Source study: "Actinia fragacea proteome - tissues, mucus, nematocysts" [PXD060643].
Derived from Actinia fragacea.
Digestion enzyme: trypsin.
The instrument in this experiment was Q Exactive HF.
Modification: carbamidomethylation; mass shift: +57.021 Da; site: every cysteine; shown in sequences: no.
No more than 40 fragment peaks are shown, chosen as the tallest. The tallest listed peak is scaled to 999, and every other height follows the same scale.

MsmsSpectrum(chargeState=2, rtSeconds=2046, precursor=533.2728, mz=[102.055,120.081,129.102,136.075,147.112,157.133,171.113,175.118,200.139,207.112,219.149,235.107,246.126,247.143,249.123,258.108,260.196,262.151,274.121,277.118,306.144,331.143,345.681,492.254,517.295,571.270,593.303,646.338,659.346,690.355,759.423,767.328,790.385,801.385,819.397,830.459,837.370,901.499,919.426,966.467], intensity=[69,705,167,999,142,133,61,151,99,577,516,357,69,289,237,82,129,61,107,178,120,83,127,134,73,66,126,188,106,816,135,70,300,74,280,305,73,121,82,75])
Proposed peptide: VFEPTGPYR
Probability correct: 99%
Share of listed intensity explained: 56%
Source protein: Tumor necrosis factor alpha-induced protein 8-like protein 1 isoform X1 (LOC116305848, A0A6P8IWC4)
Protein positions: 170-178
Observed mass: 1064.531 Da
Order not shown by the fragments: G6-Y8
Assigned peaks: 102.055 [E immonium] | 120.081 [F immonium] | 136.075 [Y immonium] | 175.118 [y1+] | 219.149 [a2+] | 247.143 [b2+] | 249.123 [int. FE-CO] | 277.118 [int. FE] | 345.681 [y6++] | 492.254 [y4+] | 593.303 [y5+] | 690.355 [y6+] | 801.385 [y7-H2O+] | 819.397 [y7+] | 966.467 [y8+]
Likely co-fragmented peptide: YAAIEQELK (2+, m/z 532.79): 147.112 [y1+] | 235.107 [b2+] | 260.196 [y2+] | 306.144 [b3+] | 517.295 [y4+] | 646.338 [y5+] | 759.423 [y6+] | 830.459 [y7+] | 901.499 [y8+]